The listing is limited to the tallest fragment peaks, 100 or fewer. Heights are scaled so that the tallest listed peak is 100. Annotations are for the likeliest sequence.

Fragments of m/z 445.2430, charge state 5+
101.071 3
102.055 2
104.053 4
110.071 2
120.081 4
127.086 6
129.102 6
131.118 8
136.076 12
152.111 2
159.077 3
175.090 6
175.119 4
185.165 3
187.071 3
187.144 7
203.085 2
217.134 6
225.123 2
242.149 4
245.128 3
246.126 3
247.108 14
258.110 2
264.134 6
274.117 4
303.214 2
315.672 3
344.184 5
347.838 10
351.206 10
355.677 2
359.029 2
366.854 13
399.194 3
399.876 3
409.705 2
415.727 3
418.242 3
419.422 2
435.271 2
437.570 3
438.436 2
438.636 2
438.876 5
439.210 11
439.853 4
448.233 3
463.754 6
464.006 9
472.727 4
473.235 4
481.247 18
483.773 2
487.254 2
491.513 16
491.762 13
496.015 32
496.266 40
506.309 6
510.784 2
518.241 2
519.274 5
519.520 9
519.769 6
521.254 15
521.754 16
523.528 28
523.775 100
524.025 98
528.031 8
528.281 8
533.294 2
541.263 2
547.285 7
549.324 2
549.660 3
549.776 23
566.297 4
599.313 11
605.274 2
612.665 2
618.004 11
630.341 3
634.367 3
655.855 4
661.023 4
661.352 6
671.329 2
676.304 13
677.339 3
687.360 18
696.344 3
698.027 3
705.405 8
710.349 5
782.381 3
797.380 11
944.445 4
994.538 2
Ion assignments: {"y1 +R": 175.12, "y6^2": 351.21, "y7^2 +E": 415.73, "y8^2 +M": 481.25, "y9^2 +H": 549.78, "y9^3": 366.85, "y10^2 +V": 599.31, "y10^3": 399.88, "y11^2 +L": 655.86, "y11^3": 437.57, "y16^3": 618.00, "y17^3 +E": 661.02, "b2 +LQ": 242.15, "y9-NH3^2": 541.26, "b2-NH3": 225.12, "b8-NH3^2": 448.23, "immonium Q": 101.07, "immonium E": 102.06, "immonium M": 104.05, "immonium H": 110.07, "y17^3 iso1": 661.35}
Peptide call: LQEGERAKLVHMEERLGAR [secure, 99%]
Intensity explained: 17%
Bond coverage: 9 of 18
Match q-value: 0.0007
Measured neutral mass: 2221.179 Da
Residues the ladder does not order: L1-Q2, G4-K8, E14-A18
Looks chimeric with: QYPFSYEDRK, charge 3, m/z 444.88; its peaks: y2 303.21, y3 418.24, y4 547.29, y5 710.35, y6 797.38, y7 944.45

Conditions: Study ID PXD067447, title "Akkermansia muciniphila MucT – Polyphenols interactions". Sample organism: Akkermansia muciniphila ATCC BAA-835. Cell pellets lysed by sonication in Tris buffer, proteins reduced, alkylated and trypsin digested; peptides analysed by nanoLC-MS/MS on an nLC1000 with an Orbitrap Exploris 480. Conditions of this sample: strain: MucT (ATCC BAA-835); material: cells; medium: basal medium; treatment: vehicle control; time: 21 h. Peptides were produced with trypsin as the protease. The instrument was Orbitrap Exploris 480, and the fragmentation method was HCD.